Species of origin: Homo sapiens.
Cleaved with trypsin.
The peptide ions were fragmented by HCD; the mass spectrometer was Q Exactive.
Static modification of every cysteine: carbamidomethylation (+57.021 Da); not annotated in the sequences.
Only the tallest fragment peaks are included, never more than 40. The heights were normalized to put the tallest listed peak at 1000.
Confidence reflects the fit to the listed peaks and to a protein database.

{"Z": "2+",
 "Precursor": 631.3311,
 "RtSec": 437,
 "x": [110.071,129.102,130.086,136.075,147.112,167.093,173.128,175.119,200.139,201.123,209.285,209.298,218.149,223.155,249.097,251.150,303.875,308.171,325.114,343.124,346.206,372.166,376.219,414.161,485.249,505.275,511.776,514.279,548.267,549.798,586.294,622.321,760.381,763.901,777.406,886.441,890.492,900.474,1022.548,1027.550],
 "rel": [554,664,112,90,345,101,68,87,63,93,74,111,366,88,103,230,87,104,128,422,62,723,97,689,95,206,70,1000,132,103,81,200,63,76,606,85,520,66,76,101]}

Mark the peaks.
m/z 147.112: y1+ +K
m/z 376.219: y3+ +TQ
m/z 548.267: y5+ +GN(+0.98)
m/z 777.406: y7+ +TK
m/z 890.492: y8+ +L
m/z 1027.550: y9+ +H
m/z 514.279: y9++
m/z 549.798: y10++ +A
m/z 372.166: b3+ +YAH
m/z 485.249: b4+ +L
m/z 586.294: b5+ +T
m/z 886.441: b8+ +KGN(+0.98)
m/z 129.102: y1-H2O+
m/z 130.086: y1-NH3+
m/z 760.381: y7-NH3+
m/z 505.275: y9-H2O++
m/z 622.321: p-H2O++
m/z 223.155: int. HL-CO
m/z 251.150: int. HL
m/z 110.071: Imm-H
m/z 136.075: Imm-Y

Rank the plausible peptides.
YAHLTKGN(+0.98)TQK (confidence 0.95)

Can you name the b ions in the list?
b3, b4, b5 and b8.

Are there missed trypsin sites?
The peptide has 1, after K6.